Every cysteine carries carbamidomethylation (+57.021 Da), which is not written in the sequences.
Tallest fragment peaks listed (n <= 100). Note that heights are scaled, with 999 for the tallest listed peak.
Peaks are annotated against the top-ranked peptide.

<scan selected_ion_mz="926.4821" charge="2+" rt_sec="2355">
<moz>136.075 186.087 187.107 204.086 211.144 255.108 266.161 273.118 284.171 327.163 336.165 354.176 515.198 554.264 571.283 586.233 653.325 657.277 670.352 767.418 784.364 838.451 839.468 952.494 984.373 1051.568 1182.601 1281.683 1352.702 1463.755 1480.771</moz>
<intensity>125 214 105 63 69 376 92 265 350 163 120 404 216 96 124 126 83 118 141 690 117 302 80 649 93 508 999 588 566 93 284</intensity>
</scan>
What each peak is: y2 (284.171), y6 (767.418), y7 (838.451), y8 (952.494), y9 (1051.568), y11 (1281.683), y12 (1352.702), y13 (1480.771), b2 (186.087), b3 (273.118), b6 (571.283), b7 (670.352), b12 (1182.601), y2-H2O (266.161), y13-NH3 (1463.755), b3-H2O (255.108), b4-H2O (354.176), b6-NH3 (554.264), b7-NH3 (653.325), b8-NH3 (784.364), int(SV) (187.107)
Best hit: ANSVQAVMVNAPSWIHK
Reliability: 0.99
Mods: none
Monoisotopic mass: 1850.9461 Da
Precursor mass error: +1.9 ppm
Matched intensity: 86%
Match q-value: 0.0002
Observed mass: 1850.950 Da
Residues the ladder does not order: A1-N2, S13-I15, H16-K17

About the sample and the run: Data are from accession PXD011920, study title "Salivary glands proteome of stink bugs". Sample details: material: salivary glands (mature females); extract: soluble protein, trypsin digest. The protease here was trypsin. Instrument of acquisition: Q Exactive Plus.